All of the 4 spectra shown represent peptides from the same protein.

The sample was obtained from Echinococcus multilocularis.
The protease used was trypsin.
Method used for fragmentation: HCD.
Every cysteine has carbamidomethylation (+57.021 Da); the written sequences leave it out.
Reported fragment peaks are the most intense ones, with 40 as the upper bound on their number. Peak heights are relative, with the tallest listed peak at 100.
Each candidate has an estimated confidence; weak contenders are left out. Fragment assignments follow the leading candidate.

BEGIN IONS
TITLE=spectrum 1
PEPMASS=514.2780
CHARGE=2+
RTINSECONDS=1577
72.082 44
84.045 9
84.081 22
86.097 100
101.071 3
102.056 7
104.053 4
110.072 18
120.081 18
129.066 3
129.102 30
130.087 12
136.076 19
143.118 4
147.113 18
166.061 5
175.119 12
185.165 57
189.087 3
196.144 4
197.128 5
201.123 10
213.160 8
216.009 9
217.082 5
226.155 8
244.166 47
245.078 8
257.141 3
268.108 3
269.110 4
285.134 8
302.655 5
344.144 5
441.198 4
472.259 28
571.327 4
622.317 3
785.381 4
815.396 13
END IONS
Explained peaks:
72.082,immonium V
84.045,immonium E-H2O
84.081,immonium K-NH3
86.097,immonium L/I
102.056,immonium E
104.053,immonium M
129.102,y1-H2O+
130.087,y1-NH3+
147.113,y1+
185.165,a2+
197.128,VP internal
213.160,b2+
217.082,DE-CO internal
226.155,y2-H2O+
244.166,y2+
245.078,DE internal
344.144,DEV internal
441.198,DEVP internal
472.259,y4+
571.327,y5+
815.396,y7+
Best match: VIDEVPMPK (99%)

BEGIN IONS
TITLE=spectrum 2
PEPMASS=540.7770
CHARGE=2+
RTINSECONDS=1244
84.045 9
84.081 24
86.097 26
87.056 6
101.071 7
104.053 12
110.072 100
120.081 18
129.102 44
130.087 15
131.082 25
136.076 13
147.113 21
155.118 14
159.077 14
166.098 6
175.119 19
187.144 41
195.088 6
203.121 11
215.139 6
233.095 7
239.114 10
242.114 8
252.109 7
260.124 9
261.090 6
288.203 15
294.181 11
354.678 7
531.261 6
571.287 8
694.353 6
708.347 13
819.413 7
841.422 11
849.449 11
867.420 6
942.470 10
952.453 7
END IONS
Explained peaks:
84.081,immonium K-NH3
86.097,immonium L/I
87.056,immonium N
110.072,immonium H
120.081,immonium F
129.102,y1-H2O+
130.087,y1-NH3+
131.082,a2+
136.076,immonium Y
147.113,y1+
159.077,b2+
187.144,TI-CO internal
215.139,TI internal
242.114,b3-H2O+
252.109,HN internal
260.124,b3+
294.181,y2+
354.678,y5++
571.287,y4+
708.347,y5+
Best match: SATIHNYFK (99%)

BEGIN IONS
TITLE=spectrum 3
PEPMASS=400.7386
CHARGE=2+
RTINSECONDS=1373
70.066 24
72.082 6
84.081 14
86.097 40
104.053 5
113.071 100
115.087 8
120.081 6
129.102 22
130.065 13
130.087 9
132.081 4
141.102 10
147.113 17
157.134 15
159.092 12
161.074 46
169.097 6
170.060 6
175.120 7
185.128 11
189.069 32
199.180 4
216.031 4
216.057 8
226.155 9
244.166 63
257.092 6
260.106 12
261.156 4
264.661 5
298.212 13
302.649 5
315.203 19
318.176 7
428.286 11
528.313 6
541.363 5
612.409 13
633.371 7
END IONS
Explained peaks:
70.066,immonium P
84.081,immonium K-NH3
86.097,immonium L/I
104.053,immonium M
129.102,y1-H2O+
130.087,y1-NH3+
141.102,AP-CO internal
147.113,y1+
157.134,AI-CO internal
161.074,a2+
169.097,AP internal
185.128,AI internal
189.069,b2+
226.155,y2-H2O+
244.166,y2+
260.106,b3+
298.212,AII internal
315.203,y3+
428.286,y4+
612.409,y6+
Best match: GMAIIAPK (99%)

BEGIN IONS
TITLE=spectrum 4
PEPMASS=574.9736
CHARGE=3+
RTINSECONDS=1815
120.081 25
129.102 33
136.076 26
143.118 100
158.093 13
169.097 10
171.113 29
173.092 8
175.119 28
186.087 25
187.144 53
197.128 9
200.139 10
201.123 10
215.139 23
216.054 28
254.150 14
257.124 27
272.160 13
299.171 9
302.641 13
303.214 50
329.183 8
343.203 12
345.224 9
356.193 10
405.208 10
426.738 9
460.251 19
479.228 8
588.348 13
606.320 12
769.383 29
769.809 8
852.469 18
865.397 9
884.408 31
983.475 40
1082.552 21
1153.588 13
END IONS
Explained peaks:
136.076,immonium Y
143.118,a2+
158.093,y1-NH3+
171.113,b2+
175.119,y1+
186.087,NA internal
187.144,IT-CO internal
197.128,IT-H2O internal
215.139,IT internal
254.150,b3-H2O+
257.124,NAA internal
272.160,b3+
299.171,INA internal
303.214,y2+
329.183,TIN internal
356.193,NAAV internal
606.320,y5+
769.383,y6+
884.408,y7+
983.475,y8+
1082.552,y9+
1153.588,y10+
Best match: GITINAAVVDYSTDKR (99%)

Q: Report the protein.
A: Elongation factor Tu (EmuJ_000102600, A0A087VY79).

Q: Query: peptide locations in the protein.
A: GITINAAVVDYSTDKR (98-113), VIDEVPMPK (234-242), GMAIIAPK (328-335), SATIHNYFK (336-344).

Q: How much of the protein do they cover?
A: 42/441 residues (10%).